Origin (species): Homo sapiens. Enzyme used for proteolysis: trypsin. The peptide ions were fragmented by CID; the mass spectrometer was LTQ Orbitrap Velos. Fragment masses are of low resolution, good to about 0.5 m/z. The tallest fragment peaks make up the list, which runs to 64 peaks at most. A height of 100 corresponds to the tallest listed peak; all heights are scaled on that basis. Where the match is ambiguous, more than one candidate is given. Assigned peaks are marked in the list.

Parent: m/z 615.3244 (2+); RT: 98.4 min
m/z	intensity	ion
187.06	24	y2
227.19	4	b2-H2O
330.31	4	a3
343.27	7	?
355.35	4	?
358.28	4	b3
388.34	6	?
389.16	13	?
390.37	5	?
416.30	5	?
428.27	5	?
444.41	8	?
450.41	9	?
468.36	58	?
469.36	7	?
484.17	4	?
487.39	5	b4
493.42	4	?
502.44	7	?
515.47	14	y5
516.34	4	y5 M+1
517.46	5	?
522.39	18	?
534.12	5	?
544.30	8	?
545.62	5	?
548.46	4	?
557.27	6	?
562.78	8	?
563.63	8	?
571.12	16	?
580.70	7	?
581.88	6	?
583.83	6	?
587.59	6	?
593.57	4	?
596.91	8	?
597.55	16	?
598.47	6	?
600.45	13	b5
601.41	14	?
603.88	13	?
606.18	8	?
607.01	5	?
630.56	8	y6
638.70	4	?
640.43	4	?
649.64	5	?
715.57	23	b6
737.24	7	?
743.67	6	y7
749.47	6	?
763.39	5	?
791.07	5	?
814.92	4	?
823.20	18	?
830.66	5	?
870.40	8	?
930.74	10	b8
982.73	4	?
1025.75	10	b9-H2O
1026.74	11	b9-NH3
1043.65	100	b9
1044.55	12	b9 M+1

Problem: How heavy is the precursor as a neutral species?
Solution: Take the m/z, subtract 1.00728, multiply what remains by 2, and you get 1228.634 Da.

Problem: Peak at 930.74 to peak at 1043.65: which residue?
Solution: The gap comes to 112.91. The residue that fits is leucine or isoleucine (L/I), residue mass 113.08.

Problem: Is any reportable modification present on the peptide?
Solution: None.

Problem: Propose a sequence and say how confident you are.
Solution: PFLELDTNLPA - near certain

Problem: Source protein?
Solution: D-dopachrome decarboxylase (DDT, P30046), residues 2 to 12; the same sequence is also encoded elsewhere (other genes: 1).